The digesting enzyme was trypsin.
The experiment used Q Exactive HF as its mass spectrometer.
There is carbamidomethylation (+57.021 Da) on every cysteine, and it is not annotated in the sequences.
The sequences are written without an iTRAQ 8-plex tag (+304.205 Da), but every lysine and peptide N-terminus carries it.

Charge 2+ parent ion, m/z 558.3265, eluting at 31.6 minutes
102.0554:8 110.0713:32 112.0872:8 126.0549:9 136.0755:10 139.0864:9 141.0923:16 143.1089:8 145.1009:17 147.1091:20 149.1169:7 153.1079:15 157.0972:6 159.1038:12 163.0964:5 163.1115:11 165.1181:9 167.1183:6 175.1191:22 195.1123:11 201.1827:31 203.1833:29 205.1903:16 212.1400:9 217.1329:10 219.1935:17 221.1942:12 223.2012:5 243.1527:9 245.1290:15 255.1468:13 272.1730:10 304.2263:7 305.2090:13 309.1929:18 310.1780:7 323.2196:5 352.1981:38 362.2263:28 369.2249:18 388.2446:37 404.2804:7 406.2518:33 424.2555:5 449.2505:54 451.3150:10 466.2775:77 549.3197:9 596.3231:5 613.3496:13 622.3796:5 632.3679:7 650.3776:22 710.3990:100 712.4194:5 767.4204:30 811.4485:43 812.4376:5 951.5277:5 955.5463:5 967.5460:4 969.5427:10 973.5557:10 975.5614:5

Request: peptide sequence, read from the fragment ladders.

The precursor m/z of 558.3265 at charge 2+ translates to a neutral mass of 1114.638 Da.

The y series goes from the C-terminus, and its starting value is water plus a proton (19.018):
y1 175.1191: +156.1013 = R
y2 272.1730: +97.0539 = P
y3 369.2249: +97.0519 = P
y4 466.2775: +97.0526 = P
y5 613.3496: +147.0721 = F
y6 710.3990: +97.0494 = P
What remains between the final y ion and the whole peptide (MH+)? 405.25 = T with the terminal +304.21

The peptide that matches is TPFPPPR, with a calculated mass of 1114.644 Da.

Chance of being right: 0.99
Interpreted peaks: 112.0872: imm. R-NH3, 175.1191: y1, 255.1468: y2-NH3, 272.1730: y2, 352.1981: y3-NH3, 369.2249: y3, 449.2505: y4-NH3, 466.2775: y4, 549.3197: parent-H2O++, 596.3231: y5-NH3, 613.3496: y5, 632.3679: b3-H2O, 650.3776: b3, 710.3990: y6